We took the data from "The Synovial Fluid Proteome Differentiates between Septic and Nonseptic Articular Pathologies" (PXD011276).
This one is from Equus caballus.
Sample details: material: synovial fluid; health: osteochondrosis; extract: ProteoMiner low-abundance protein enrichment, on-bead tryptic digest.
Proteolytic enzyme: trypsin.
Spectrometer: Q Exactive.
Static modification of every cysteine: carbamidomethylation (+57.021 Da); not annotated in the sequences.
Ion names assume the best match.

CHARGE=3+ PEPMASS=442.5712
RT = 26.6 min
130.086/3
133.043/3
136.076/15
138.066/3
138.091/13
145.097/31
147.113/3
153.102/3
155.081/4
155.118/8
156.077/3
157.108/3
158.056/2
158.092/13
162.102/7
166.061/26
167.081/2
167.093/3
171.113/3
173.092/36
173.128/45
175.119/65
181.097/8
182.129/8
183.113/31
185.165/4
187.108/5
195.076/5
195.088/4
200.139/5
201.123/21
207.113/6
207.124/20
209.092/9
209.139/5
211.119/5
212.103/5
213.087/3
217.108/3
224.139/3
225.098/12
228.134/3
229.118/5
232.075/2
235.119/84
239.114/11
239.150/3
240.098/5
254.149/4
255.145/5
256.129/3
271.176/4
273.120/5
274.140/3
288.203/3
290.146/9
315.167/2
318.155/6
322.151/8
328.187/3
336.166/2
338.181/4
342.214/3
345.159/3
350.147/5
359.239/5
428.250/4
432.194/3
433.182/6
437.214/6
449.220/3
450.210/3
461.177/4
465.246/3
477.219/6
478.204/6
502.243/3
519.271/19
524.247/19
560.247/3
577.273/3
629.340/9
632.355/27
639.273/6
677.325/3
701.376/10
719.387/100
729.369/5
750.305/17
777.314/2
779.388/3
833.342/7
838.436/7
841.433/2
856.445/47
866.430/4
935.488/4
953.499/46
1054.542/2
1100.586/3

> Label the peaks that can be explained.
133.043: imm. C(cam), 145.097: internal-TA-CO, 155.081: internal-TA-H2O, 157.108: y1-H2O, 158.092: y1-NH3, 173.092: internal-TA, 173.128: a2, 175.119: y1, 183.113: b2-H2O, 201.123: b2, 207.124: internal-PH-CO, 225.098: internal-HS, 232.075: internal-CA, 235.119: internal-PH, 254.149: b3-H2O, 256.129: internal-TAT-H2O, 271.176: y2-NH3, 274.140: internal-TAT, 288.203: y2, 318.155: internal-TPH-H2O, 322.151: internal-PHS, 336.166: internal-TPH, 338.181: internal-HSL, 342.214: y3-NH3, 345.159: internal-LCA, 359.239: y3, 432.194: internal-SLCA, 502.243: y4-NH3, 519.271: y4, 632.355: y5, 701.376: y6-H2O, 719.387: y6, 838.436: y7-H2O, 856.445: y7, 935.488: y8-H2O, 953.499: y8, 1054.542: y9

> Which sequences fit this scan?
1. VTATPHSLCALR [firm]